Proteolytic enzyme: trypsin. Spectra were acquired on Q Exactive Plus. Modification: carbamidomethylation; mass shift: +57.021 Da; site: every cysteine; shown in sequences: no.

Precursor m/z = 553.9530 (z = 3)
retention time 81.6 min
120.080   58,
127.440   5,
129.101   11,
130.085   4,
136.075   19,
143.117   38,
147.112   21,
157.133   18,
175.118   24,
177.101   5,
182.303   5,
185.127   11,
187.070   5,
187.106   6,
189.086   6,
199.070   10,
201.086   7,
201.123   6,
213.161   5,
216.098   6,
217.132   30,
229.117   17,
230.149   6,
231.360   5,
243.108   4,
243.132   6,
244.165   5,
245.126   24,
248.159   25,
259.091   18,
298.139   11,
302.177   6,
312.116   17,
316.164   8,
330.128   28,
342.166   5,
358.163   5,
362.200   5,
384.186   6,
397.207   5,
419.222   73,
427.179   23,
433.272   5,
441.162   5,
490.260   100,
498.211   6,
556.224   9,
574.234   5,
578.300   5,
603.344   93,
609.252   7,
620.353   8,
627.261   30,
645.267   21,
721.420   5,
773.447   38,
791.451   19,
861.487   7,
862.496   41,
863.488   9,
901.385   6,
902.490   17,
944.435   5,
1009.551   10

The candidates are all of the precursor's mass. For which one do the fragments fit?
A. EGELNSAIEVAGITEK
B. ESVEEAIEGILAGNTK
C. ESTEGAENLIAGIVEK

Option B.

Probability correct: 99%
Peak assignments: {"y1": 147.11, "y2": 248.16, "y3": 362.20, "y4": 419.22, "y5": 490.26, "y6": 603.34, "y6^2": 302.18, "y8": 773.45, "y9": 902.49, "b5": 574.23, "b6": 645.27, "y1-H2O": 129.10, "y1-NH3": 130.09, "y2-H2O": 230.15, "b2-H2O": 199.07, "b3-H2O": 298.14, "b4-H2O": 427.18, "b5-H2O": 556.22, "b6-H2O": 627.26, "a2": 189.09, "int. AI-CO": 157.13, "int. AI": 185.13, "int. EG": 187.07, "int. SV": 187.11, "int. EA": 201.09, "int. VE-CO": 201.12, "int. NT": 216.10, "int. VE": 229.12, "int. AGN": 243.11, "int. IE": 243.13, "int. EE": 259.09, "int. EEA-H2O": 312.12, "int. EEA": 330.13}